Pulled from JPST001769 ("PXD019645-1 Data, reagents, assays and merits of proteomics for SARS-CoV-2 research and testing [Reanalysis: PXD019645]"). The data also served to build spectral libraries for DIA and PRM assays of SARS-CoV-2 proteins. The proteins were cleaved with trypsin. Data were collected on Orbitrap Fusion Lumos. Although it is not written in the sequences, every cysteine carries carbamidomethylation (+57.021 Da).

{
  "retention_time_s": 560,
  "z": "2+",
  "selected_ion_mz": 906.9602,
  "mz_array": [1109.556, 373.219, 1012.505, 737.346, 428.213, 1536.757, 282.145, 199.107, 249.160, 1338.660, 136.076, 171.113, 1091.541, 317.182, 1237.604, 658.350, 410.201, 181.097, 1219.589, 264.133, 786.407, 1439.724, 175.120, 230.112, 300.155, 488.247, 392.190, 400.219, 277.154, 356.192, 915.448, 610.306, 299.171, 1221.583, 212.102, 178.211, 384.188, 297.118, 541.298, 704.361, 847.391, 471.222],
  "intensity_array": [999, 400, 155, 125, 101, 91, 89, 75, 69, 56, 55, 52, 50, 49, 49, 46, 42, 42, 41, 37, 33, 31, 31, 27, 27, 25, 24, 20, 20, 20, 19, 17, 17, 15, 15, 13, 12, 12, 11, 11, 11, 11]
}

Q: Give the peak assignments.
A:
mz,ion
175.120,y1
373.219,y3
488.247,y4
658.350,y6
786.407,y7
915.448,y8
1012.505,y9
1109.556,y10
1237.604,y11
1338.660,y12
1439.724,y13
1536.757,y14
277.154,b2
704.361,b6
471.222,y4-NH3
1091.541,y10-H2O
1219.589,y11-H2O
610.306,y11-H2O^2+
356.192,b3-H2O
249.160,a2
171.113,internal GL
181.097,internal PT-H2O
199.107,internal PT
212.102,internal TQ-H2O
230.112,internal TQ
282.145,internal PTT-H2O
299.171,internal QGL
300.155,internal PTT
428.213,internal PTTQ
136.076,imm Y

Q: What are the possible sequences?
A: LYPTTQPPEQGLDPTR
Estimated probability: 0.99

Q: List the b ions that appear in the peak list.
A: b2 and b6.

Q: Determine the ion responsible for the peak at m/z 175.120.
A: The ion y1 accounts for m/z 175.120: the last residue (R), charge 1+.

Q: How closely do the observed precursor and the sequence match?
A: The error is +0.3 ppm, given a calculated m/z of 906.9600.

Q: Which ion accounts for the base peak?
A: The peak at m/z 1109.556 comes from y10, that is, the last 10 residues (PPEQGLDPTR), charge 1+.